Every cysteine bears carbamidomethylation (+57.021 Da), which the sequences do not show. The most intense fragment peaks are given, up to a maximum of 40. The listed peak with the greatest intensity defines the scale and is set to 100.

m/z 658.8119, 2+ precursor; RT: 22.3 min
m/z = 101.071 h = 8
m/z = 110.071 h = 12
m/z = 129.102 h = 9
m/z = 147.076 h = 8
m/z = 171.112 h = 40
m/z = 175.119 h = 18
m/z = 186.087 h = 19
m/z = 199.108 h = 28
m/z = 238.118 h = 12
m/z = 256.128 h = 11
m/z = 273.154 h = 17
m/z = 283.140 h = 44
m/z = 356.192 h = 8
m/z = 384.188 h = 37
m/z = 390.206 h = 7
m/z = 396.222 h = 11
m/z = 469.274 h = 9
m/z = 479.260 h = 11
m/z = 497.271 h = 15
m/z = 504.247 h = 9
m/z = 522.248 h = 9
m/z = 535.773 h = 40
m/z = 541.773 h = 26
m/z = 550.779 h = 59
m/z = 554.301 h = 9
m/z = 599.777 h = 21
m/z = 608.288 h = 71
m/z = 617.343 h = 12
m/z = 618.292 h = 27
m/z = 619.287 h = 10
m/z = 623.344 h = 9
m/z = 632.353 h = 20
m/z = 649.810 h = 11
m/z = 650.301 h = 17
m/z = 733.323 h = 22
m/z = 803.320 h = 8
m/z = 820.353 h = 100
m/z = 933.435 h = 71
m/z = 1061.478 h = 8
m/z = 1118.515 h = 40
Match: TPGQLSDNNSRQ (almost certain, 99%)
Elemental formula: C51H85N19O22
Monoisotopic mass: 1315.6117 Da
Matched intensity: 73%
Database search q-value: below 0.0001
Neutral mass: 1315.609 Da
Order taken from the database: S10-R11
Marked peaks: 147.076 = y1, 390.206 = y3, 504.247 = y4, 618.292 = y5, 733.323 = y6, 820.353 = y7, 933.435 = y8, 1118.515 = y10, 608.288 = y11^2, 199.108 = b2, 256.128 = b3, 384.188 = b4, 497.271 = b5, 803.320 = y7-NH3, 522.248 = y9-H2O^2, 599.777 = y11-NH3^2, 238.118 = b3-H2O, 479.260 = b5-H2O, 171.112 = a2, 356.192 = a4, 469.274 = a5, 649.810 = parent-H2O^2, 650.301 = parent-NH3^2, 186.087 = int GQ, 283.140 = int PGQ, 396.222 = int PGQL, 101.071 = imm(Q)

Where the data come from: Sample origin: Mus musculus. Sample details: strain: C57BL/6; material: jejunum enterocytes. Digestion of the proteins employed trypsin. The data were collected using HCD fragmentation.